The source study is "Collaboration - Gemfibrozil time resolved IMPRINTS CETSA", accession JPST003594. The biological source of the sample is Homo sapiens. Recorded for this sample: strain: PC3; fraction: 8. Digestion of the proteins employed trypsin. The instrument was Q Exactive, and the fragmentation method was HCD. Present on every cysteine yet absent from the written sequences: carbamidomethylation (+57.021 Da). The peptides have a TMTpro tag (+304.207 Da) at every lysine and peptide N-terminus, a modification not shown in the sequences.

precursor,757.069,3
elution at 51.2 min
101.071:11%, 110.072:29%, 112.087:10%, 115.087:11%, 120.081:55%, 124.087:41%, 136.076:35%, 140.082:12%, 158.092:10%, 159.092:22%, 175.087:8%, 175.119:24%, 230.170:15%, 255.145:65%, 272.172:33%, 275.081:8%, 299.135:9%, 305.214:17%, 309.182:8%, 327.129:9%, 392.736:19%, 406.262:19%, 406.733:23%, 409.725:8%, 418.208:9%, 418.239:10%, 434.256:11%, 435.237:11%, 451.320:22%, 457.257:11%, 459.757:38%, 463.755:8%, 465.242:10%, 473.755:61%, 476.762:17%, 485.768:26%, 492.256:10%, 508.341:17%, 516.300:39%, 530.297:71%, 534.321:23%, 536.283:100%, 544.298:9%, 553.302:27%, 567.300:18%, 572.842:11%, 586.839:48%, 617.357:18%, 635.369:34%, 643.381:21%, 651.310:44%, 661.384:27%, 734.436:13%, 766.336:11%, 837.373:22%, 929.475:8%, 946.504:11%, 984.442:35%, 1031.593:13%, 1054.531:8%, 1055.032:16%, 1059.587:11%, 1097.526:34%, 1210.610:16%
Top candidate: RNENQLIIFADDTYPR
Probability correct: 99%
Molecular formula: C94[13C]7H158N26[15N]2O31 | Calculated monoisotopic mass: 2268.1823 Da | Matched intensity: 55% | Backbone bonds with an ion: 12 of 15 | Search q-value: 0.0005 | From protein: Splicing factor 3B subunit 3 (SF3B3, Q15393) | Order not fixed by the main ion series: R1-N4
Peak identities: 175.119 [y1 +R] | 272.172 [y2 +P] | 435.237 [y3 +Y] | 536.283 [y4 +T] | 651.310 [y5 +D] | 766.336 [y6 +D] | 837.373 [y7 +A] | 984.442 [y8 +F] | 1097.526 [y9 +I] | 1210.610 [y10 +I] | 409.725 [b4(2+)] | 946.504 [b5 +Q] | 473.755 [b5(2+)] | 1059.587 [b6 +L] | 530.297 [b6(2+)] | 586.839 [b7(2+) +I] | 643.381 [b8(2+) +I] | 158.092 [y1-NH3] | 255.145 [y2-NH3] | 418.208 [y3-NH3] | 929.475 [b5-NH3] | 465.242 [b5-NH3(2+)] | 1031.593 [a6] | 101.071 [immonium Q] | 112.087 [immonium R-NH3] | 120.081 [immonium F] | 136.076 [immonium Y] | 305.214 [intact tag]